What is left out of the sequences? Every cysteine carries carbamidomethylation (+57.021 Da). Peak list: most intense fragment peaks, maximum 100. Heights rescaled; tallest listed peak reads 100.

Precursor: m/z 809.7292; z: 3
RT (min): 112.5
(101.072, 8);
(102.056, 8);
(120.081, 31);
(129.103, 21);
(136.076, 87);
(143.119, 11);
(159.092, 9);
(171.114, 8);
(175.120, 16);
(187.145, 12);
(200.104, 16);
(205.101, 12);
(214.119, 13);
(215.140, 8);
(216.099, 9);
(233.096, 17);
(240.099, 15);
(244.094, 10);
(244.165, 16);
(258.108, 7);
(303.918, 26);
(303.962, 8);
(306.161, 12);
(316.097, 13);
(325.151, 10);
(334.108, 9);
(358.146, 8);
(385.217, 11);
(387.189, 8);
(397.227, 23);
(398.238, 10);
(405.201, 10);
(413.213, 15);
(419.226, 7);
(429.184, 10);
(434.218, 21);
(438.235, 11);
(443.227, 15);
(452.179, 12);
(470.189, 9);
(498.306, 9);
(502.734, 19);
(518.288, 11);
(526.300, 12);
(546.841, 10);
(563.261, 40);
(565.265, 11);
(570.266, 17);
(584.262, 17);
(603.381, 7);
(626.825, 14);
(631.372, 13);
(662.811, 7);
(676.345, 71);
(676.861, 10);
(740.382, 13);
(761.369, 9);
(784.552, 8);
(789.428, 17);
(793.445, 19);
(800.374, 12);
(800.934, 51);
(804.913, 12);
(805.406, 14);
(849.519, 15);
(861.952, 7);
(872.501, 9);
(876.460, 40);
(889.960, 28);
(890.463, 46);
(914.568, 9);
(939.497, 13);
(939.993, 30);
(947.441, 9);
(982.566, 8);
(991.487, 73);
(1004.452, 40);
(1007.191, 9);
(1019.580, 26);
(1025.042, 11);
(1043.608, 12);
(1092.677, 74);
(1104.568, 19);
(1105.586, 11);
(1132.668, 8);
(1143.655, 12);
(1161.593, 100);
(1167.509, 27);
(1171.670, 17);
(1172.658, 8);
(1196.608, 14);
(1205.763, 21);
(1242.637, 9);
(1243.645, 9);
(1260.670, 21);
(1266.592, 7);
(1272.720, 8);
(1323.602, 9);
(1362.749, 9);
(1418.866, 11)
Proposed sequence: NEKAPMEFGYVGIDSILEQMR (0.99)
Molecular formula: C106H167N27O34S2
Bonds covered: 16 of 20
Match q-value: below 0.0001
Observed mass: 2426.166 Da
Explained peaks: 1161.593 y10, 136.076 imm. Y, 991.487 y8, 676.345 y5, 563.261 y4, 876.460 y7, 1004.452 b9, 120.081 imm. F, 1167.509 b10, 434.218 y3, 1260.670 y11, 502.734 b9(2+), 1104.568 y9, 584.262 b10(2+), 789.428 y6, 175.120 y1, 240.099 int(EQ-H2O), 443.227 b4, 805.406 y14-H2O(2+), 800.374 b7, 306.161 y2, 143.119 int(GI-CO), 244.094 b2, 429.184 int(APME), 216.099 a2, 1323.602 b12, 1243.645 y11-NH3, 1242.637 y11-H2O, 947.441 b8, 358.146 int(PME), 102.056 imm. E, 171.114 int(GI), 101.072 imm. Q, 1266.592 b11, 258.108 int(EQ)
Looks chimeric with: QQETLFQLLIEEK [z=2] - 405.201 y3, 1019.580 y8, 1132.668 y9, 1362.749 y11

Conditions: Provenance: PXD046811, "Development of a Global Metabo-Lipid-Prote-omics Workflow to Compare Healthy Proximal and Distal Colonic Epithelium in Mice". Species: Mus musculus. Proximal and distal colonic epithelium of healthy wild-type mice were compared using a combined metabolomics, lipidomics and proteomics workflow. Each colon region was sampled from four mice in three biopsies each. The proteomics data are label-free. Sample conditions: genotype: wild type; health: healthy. Digest: trypsin. Measured on Q Exactive HF-X (HCD).